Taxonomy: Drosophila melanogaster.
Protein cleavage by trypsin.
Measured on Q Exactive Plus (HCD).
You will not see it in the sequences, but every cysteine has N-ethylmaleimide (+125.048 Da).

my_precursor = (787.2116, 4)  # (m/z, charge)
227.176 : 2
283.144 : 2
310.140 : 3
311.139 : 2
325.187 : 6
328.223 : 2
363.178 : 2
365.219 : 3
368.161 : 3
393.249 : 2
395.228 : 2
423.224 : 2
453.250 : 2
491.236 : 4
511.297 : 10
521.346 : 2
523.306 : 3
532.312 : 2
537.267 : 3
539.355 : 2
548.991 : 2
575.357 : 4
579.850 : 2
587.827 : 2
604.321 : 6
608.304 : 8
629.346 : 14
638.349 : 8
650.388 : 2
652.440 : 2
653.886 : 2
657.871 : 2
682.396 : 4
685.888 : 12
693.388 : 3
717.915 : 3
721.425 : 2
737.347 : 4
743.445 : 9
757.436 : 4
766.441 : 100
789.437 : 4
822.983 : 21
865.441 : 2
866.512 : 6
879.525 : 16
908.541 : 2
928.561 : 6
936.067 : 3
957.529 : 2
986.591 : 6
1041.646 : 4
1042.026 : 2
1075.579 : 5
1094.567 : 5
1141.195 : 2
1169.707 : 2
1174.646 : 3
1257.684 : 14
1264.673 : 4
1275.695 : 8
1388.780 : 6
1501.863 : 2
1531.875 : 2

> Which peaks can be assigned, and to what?
y3 +FAK: 365.22
y5 +PL: 575.36
y7 +PA: 743.45
y9 +GK: 928.56
y10 +I: 1041.65
y11 +Q: 1169.71
y12 2+ +H: 653.89
y13 2+ +G: 682.40
y14 2+ +A: 717.92
y15 +P: 1531.88
y15 2+: 766.44
y15 3+: 511.30
y16 2+ +L: 822.98
y16 3+: 548.99
y17 2+ +L: 879.53
y18 2+ +L: 936.07
y19 2+ +T: 986.59
y22 2+ +PLV: 1141.20
y26 3+: 908.54
b3 +[Gln->pyro-Glu]-QTP: 310.14
b4 +L: 423.22
b5 +N: 537.27
b6 +A: 608.30
b7 +E: 737.35
b8 +K: 865.44
b10 +PL: 1075.58
b11 +V: 1174.65
b11 2+: 587.83
b12 +T: 1275.70
b12 2+: 638.35
b13 +L: 1388.78
b14 +L: 1501.86
b12-H2O: 1257.68
b12-H2O 2+: 629.35
b13-H2O 2+: 685.89
a4: 395.23
LL internal: 227.18
PLN internal: 325.19
TLL internal: 328.22
PAGH internal: 363.18
PAGHQ internal: 491.24
PAGHQI internal: 604.32

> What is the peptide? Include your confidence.
1) [Gln->pyro-Glu]-QTPLNAEKPLVTLLLPAGHQIGKPAPLFAK, very strong

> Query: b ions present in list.
b3, b4, b5, b6, b7, b8, b10, b11, b12, b13 and b14.

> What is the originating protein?
Methionine--tRNA ligase, cytoplasmic (MetRS, A1ZBE9), residues 767 to 796.